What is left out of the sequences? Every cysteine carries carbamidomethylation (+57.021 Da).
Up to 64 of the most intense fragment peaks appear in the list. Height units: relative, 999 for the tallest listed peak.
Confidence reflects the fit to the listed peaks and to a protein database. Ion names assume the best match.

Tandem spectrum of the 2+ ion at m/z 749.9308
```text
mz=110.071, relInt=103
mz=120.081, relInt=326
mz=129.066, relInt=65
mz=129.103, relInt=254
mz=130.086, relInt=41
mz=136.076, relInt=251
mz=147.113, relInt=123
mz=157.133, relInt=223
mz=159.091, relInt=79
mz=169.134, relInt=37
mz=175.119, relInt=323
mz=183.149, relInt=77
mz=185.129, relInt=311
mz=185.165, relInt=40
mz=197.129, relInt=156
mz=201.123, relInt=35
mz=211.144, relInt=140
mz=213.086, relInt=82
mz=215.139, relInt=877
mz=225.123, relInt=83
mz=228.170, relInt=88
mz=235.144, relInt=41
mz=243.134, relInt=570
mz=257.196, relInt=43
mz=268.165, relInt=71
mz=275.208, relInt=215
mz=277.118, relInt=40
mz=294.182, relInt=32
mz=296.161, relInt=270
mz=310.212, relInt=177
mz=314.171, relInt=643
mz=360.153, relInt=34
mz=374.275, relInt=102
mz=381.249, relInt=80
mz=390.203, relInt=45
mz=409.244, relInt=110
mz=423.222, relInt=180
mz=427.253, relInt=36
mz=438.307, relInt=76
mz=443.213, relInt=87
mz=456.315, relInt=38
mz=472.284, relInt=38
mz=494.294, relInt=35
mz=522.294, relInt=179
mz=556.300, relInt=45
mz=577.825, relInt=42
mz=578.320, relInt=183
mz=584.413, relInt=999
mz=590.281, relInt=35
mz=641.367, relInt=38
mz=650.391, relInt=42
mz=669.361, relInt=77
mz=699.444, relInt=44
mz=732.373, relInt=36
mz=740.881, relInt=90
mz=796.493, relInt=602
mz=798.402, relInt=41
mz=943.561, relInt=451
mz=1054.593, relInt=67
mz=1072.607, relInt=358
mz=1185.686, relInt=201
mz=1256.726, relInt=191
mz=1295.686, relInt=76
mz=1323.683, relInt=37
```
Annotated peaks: {"y_5+": 584.413, "a_2+": 215.139, "b_3+": 314.171, "y_7+": 796.493, "b_2+": 243.134, "y_8+": 943.561, "y_9+": 1072.607, "immonium F": 120.081, "int. IA": 185.129, "b_3-H2O+": 296.161, "y_1-H2O+": 129.103, "int. IA-CO": 157.133, "y_2+": 275.208, "y_10+": 1185.686, "y_11+": 1256.726, "int. PDPL": 423.222, "int. PDPLV": 522.294, "int. PLV": 310.212, "int. PL": 211.144, "y_1+": 147.113, "b_4-H2O+": 409.244, "y_3+": 374.275, "int. VK": 228.170, "b_2-H2O+": 225.123, "int. PD": 213.086, "int. PL-CO": 183.149, "int. PLVK": 438.307, "y_9-H2O+": 1054.593, "int. LEF": 390.203, "b_5+": 556.300, "y_6+": 699.444, "y_2-H2O+": 257.196, "int. PDPLVK": 650.391, "y_1-NH3+": 130.086, "int. EF": 277.118, "y_8++": 472.284, "b_4+": 427.253, "int. FPD": 360.153}
Proposed sequence: EIALEFPDPLVKK
Match confidence: 0.99
Alternative assignments: none in contention
Modifications: none | Mass error: +1.8 ppm | Share of listed intensity explained: 80% | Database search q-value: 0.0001 | From protein: Sema domain-containing protein (DPMN_105722, A0A9D4K3P0) | Position in protein: 113-125 | Precursor neutral mass: 1497.847 Da | Residues the ladder does not order: E1-I2, P9-L10

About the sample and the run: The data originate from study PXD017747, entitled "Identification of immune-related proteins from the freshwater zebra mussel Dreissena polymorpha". Source species: Dreissena polymorpha. Peptides were produced with trypsin as the protease. Spectra were acquired on Q Exactive HF.